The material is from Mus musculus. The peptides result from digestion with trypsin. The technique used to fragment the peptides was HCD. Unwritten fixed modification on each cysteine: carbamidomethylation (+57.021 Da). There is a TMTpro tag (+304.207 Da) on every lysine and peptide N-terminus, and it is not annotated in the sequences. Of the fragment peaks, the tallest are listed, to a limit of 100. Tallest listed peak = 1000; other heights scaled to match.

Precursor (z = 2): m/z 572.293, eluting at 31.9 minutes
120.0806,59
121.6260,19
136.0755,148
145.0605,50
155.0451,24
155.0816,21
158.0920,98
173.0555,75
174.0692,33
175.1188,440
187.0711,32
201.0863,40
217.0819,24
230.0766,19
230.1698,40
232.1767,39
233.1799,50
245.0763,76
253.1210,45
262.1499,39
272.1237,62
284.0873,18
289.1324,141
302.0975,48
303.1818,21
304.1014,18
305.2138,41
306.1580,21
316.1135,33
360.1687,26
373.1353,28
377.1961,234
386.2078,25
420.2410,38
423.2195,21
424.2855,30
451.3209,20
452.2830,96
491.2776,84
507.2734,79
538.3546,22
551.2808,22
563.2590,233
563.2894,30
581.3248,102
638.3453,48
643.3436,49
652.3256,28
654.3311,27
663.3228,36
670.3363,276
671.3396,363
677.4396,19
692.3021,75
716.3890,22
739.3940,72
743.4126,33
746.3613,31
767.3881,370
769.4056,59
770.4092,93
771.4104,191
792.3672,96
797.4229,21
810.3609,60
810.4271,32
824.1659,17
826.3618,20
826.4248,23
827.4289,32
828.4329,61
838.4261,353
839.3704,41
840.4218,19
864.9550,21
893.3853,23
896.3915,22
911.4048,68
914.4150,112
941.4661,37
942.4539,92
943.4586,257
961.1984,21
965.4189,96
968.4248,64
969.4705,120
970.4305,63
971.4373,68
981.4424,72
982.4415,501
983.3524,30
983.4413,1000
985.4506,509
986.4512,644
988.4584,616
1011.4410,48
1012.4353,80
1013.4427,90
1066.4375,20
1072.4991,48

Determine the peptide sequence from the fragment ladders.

The precursor sits at m/z 572.293 with charge 2+, so the neutral mass is 1142.571 Da.

y series, C-terminal end first, starting from the mass of water plus a proton (19.018):
y1 175.1188: +156.1010 = R
y2 306.1580: +131.0392 = M
y3 377.1961: +71.0381 = A
y 563.2590: +186.0629 = a gap, perhaps W, or A + D, or E + G
y 692.3021: +129.0431 = E
Subtract the last y ion from the whole peptide (MH+): 451.28 = F with the terminal +304.21

Starting from a proton (1.007), the b series reads from the N-terminus:
b1 452.2830: +451.2757 = F with the terminal +304.21
b2 581.3248: +129.0418 = E
b3 638.3453: +57.0205 = G
b4 767.3881: +129.0428 = E
b5 838.4261: +71.0380 = A
b6 969.4705: +131.0444 = M
From the last b ion up to MH+ less water: 156.10 = R

FEGEAMR matches; calculated mass 1142.571 Da.

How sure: 99%
Annotated peaks: Imm-F = 120.08, y(1)-NH3 = 158.09, y(1) = 175.12, y(2)-NH3 = 289.13, cleaved tag = 305.21, y(2) = 306.16, EGE internal = 316.11, y(3)-NH3 = 360.17, y(3) = 377.20, a(1) = 424.29, b(1) = 452.28, y(5) = 563.26, precursor-H2O++ = 563.29, b(2) = 581.32, b(3) = 638.35, y(6) = 692.30, a(4) = 739.39, b(4) = 767.39, a(5) = 810.43, b(5) = 838.43, a(6) = 941.47, b(6) = 969.47